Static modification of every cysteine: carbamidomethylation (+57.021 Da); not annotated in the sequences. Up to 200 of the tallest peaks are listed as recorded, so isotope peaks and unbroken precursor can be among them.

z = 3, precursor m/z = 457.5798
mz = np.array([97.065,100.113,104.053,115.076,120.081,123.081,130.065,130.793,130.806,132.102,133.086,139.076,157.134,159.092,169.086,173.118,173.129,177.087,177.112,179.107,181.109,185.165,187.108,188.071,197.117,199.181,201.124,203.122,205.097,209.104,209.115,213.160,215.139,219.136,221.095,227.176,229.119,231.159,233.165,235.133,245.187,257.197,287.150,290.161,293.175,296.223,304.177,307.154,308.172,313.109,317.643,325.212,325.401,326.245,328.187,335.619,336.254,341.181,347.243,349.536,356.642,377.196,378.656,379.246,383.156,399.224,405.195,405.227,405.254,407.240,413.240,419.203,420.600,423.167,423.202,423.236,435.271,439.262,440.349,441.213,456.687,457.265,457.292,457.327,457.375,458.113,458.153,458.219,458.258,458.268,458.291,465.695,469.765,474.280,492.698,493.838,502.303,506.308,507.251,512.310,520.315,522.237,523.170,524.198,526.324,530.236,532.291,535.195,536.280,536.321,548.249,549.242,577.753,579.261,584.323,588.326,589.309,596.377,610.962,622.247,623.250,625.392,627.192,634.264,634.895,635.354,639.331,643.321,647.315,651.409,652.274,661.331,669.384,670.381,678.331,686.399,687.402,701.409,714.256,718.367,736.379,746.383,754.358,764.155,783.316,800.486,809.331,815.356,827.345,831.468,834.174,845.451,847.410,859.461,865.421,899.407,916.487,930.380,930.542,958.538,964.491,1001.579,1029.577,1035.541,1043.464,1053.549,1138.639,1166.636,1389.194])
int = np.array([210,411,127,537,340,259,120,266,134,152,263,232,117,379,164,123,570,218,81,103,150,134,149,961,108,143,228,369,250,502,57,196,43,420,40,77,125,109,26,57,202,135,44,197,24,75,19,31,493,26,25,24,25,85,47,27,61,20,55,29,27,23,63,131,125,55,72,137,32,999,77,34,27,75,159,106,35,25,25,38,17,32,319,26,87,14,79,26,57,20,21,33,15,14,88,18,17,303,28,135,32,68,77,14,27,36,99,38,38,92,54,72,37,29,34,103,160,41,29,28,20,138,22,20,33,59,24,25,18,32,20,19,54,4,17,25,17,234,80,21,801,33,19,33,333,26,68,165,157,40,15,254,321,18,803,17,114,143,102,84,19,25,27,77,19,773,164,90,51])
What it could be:
- HAVVVEFRDLW [almost certain]
Modified residues: none
Formula: C65H95N17O16
Monoisotopic mass: 1369.7143 Da
Error: +2.4 ppm
Bonds covered: 9 of 10
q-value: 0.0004
Matched peaks:
407.24 b(4)
865.42 y(6)
736.38 y(5)
1053.55 b(9)
209.10 b(2)
308.17 b(3)
159.09 imm W
120.08 imm F
847.41 y(6)-H2O
506.31 b(5)
205.10 y(1)
290.16 b(3)-H2O
1138.64 a(10)
589.31 y(4)
181.11 a(2)
379.25 a(4)
532.29 internal-VEFR
1166.64 b(10)
1035.54 b(9)-H2O
635.35 b(6)
548.25 internal-EFRD
328.19 internal-VVE
419.20 internal-FRD
718.37 y(5)-H2O
964.49 y(7)
469.77 b(8)^2

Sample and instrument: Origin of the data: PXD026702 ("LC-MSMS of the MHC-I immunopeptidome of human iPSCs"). Sample source (organism): Homo sapiens. Recorded for this sample: strain: Fibro-iPSC; material: cells; treatment: interferon gamma; dose: 40 ng/mL; time: 72 hours; extract: MHC class I immunoprecipitation (W6/32). No protease step here; the peptides were measured undigested. Note that the instrument was Q Exactive HF.